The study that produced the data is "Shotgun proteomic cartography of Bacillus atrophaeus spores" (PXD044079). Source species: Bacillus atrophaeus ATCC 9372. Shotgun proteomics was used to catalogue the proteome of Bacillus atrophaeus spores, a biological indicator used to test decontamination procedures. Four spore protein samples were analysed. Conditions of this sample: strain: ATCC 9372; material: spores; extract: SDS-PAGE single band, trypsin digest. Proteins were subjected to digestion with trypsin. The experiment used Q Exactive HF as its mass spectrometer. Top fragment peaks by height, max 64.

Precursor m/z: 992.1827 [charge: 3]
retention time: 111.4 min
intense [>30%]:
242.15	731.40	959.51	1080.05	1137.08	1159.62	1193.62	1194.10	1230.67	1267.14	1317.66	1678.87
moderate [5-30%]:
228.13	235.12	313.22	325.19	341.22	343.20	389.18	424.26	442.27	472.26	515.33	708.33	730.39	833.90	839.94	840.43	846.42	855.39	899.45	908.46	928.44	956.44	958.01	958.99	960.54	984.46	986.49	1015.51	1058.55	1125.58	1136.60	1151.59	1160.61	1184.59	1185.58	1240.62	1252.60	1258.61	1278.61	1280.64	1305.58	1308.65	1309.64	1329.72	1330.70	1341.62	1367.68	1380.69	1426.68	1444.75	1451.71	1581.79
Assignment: AGLVTFNLEDVHPHDVATVLDSEGIAVR
Estimated confidence: 0.99
Runners-up: -
Mass error: +2.2 ppm
Matched intensity: 67%
Backbone bonds with an ion: 20 of 27
Source protein: Cysteine desulfurase (BATR1942_14260, A0ABM5M154)
Protein positions: 329-356
Species: Bacillus atrophaeus
Order taken from the database: A1-L3, S22-E23, G24-R28
Fragment annotation: [(242.15, "b3"), (1317.66, "y24(2+)"), (1678.87, "y16"), (1267.14, "y23(2+)"), (731.40, "y7"), (1193.62, "y22(2+)"), (959.51, "y9"), (1159.62, "b11"), (1080.05, "y20(2+)"), (1230.67, "y12"), (846.42, "y8"), (313.22, "a4"), (1136.60, "y21(2+)"), (958.01, "y18(2+)"), (839.94, "y16(2+)"), (515.33, "y5"), (341.22, "b4"), (1329.72, "y13"), (908.46, "b17(2+)"), (1444.75, "y14"), (1581.79, "y15"), (1015.51, "y19(2+)"), (1258.61, "y23-NH3(2+)"), (899.45, "b17-H2O(2+)"), (235.12, "internal HP"), (442.27, "b5"), (228.13, "internal NL"), (1308.65, "y24-H2O(2+)"), (986.49, "parent-NH3(3+)"), (424.26, "b5-H2O"), (958.99, "b18(2+)"), (1184.59, "y22-H2O(2+)")]